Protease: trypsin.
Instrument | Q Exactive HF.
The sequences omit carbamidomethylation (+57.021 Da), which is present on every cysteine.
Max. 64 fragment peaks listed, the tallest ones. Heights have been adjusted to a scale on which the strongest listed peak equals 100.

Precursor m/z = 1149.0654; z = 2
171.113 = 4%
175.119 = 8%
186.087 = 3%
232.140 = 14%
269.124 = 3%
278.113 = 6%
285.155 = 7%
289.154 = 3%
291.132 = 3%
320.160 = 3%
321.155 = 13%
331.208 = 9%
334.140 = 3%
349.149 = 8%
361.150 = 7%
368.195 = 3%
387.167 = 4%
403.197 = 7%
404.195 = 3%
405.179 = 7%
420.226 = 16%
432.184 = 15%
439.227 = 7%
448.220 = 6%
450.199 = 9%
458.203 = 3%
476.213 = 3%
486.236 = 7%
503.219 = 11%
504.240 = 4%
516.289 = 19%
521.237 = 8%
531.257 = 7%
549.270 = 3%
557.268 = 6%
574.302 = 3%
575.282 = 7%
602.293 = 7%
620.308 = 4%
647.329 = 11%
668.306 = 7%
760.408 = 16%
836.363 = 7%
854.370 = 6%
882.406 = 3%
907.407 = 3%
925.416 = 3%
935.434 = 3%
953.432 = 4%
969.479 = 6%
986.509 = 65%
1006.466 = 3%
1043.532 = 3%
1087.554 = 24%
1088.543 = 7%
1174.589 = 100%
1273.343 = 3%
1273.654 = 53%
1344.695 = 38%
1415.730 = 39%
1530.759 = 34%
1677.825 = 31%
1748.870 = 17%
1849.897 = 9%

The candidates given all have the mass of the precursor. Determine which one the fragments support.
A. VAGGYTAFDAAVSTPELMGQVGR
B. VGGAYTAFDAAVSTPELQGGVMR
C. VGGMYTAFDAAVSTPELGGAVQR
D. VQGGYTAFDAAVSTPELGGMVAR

(A)
Matched b and y ions: 23 for A, 19 for B, 1 for C and 2 for D.

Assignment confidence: confident
Fragment annotation: 1174.589 y11 | 986.509 y9 | 1273.654 y12 | 1415.730 y14 | 1344.695 y13 | 1530.759 y15 | 1677.825 y16 | 1087.554 y10 | 516.289 y5 | 1748.870 y17 | 760.408 y7 | 420.226 a5 | 232.140 y2 | 647.329 y6 | 1849.897 y18 | 331.208 y3 | 349.149 int(AGGY) | 175.119 y1 | 531.257 b6-H2O | 285.155 b4 | 602.293 b7-H2O | 405.179 int(AFDA) | 278.113 int(GGY) | 448.220 b5 | 969.479 y9-NH3 | 953.432 b10 | 171.113 b2 | 620.308 b7 | 1006.466 b11-H2O | 882.406 b9 | 320.160 int(TAF) | 334.140 int(AFD) | 186.087 int(GQ) | 549.270 b6 | 935.434 b10-H2O